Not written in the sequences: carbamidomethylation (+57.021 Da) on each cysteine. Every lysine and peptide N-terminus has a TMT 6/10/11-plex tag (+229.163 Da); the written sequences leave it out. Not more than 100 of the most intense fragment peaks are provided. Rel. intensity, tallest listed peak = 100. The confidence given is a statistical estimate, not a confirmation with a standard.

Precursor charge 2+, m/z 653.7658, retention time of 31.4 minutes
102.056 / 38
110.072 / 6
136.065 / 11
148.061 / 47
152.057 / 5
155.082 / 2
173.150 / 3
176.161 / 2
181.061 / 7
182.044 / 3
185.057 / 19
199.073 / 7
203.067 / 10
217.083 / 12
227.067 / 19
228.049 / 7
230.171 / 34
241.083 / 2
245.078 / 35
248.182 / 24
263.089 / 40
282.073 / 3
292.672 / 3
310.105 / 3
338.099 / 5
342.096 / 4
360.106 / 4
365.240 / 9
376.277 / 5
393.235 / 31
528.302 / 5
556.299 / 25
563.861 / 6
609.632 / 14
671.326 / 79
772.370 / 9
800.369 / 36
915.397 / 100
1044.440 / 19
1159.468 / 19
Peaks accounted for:
y1 +E: 148.061
y2 +D: 263.089
b1 +Y: 393.235
b2 +Y: 556.299
b3 +D: 671.326
b4 +E: 800.369
b5 +D: 915.397
b6 +E: 1044.440
b7 +D: 1159.468
y2-H2O: 245.078
a1: 365.240
a2: 528.302
a4: 772.370
DED-H2O internal: 342.096
DED internal: 360.106
immonium E: 102.056
tag ion: 230.171
ID: YYDEDEDE, 0.99
Modifications: only the fixed ones; Precursor error: +6.3 ppm; Intensity explained: 75%; Cleavages seen: 7 of 7; Source protein: LIM domain and actin-binding protein 1 (LIMA1, Q9UHB6); Location: 751-758; Organism: Homo sapiens

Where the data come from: Sample from Homo sapiens. Conditions of this sample: strain: NCI-H1155; material: cells; health: lung cancer cell line; dose: 1 µM; time: 3 h; extract: IMAC phosphopeptide enrichment; tmt channels: DMSO vehicle, foretinib, cabozantinib (duplicates each). enzyme=trypsin. Mass spectrometer used: Q Exactive.